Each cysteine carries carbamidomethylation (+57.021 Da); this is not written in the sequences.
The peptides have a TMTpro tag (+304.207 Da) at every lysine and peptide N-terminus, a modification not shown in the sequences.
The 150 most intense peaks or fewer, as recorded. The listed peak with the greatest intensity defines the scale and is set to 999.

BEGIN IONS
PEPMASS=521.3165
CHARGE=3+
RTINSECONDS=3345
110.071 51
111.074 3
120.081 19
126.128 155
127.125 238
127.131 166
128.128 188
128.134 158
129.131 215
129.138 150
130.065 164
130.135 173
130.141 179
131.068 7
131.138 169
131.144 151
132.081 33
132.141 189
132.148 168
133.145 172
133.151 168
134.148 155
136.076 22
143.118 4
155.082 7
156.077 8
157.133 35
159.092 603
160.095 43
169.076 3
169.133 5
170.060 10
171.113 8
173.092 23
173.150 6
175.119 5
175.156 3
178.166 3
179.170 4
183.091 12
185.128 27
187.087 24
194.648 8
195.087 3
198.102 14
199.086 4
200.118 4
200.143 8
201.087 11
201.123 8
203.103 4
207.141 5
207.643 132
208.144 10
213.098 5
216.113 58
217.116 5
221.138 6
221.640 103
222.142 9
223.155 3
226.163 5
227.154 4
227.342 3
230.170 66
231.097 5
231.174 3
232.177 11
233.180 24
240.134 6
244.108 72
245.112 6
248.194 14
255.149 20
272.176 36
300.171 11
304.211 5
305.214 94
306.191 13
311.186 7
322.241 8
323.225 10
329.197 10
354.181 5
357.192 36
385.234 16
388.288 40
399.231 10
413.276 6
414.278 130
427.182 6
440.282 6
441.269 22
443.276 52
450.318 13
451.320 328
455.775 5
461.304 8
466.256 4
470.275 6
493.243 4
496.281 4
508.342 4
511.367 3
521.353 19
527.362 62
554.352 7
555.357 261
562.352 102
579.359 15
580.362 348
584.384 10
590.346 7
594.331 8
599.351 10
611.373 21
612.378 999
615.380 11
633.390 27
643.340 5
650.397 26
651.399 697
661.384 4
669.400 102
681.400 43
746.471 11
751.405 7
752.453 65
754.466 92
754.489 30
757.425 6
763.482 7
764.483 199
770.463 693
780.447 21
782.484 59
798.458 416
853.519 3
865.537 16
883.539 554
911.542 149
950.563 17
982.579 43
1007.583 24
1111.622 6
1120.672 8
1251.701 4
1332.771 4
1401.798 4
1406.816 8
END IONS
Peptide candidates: {"HLGWLAEK": "very strong, 99%"}
Modifications: only the fixed ones
Elemental formula: C61[13C]14H118N14[15N]4O17
Monoisotopic mass: 1560.9273 Da
Error: +0.2 ppm
Protein: Beta-1-syntrophin (Sntb1, A6HRH8)
Species: Rattus norvegicus
Precursor neutral mass: 1560.928 Da
Residues whose order the peaks leave open: none
Fragment ions:
110.071  imm H
111.074  imm H+i
126.128  reporter ion
127.125  reporter ion
127.131  reporter ion
128.128  reporter ion
128.134  reporter ion
129.131  reporter ion
129.138  reporter ion
130.135  reporter ion
130.141  reporter ion
131.138  reporter ion
131.144  reporter ion
132.141  reporter ion
132.148  reporter ion
133.145  reporter ion
133.151  reporter ion
134.148  reporter ion
143.118  int(LG-28)
157.133  int(LA-28)
159.092  imm W
160.095  imm W+i
171.113  int(LG)
173.092  int(AE-28)
185.128  int(LA)
201.087  int(AE)
216.113  int(GW-28)
217.116  int(GW-28)+i
221.640  b1^2
222.142  b1^2+i
226.163  y1^2
244.108  int(GW)
245.112  int(GW)+i
272.176  int(WL-28)
300.171  int(WL)
305.214  intact tag
357.192  int(LGW)
414.278  a1
451.320  y1
470.275  int(LGWL)
527.362  a2
555.357  b2
562.352  y2-18
580.362  y2
584.384  a3
612.378  b3
633.390  y3-18
651.399  y3
746.471  y4-18
764.483  y4
770.463  a4
780.447  b4-18
798.458  b4
911.542  b5
950.563  y5
982.579  b6
1007.583  y6
1111.622  b7
1120.672  y7

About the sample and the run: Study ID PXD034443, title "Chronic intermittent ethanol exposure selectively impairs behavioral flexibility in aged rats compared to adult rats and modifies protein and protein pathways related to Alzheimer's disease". Organism(s): Rattus norvegicus. Sample details: material: hippocampus; time: young adult (8 weeks old at start); tmt mix: ethanol gavage and water gavage rats; fraction: 14. Protease: trypsin. MS used: Q Exactive HF.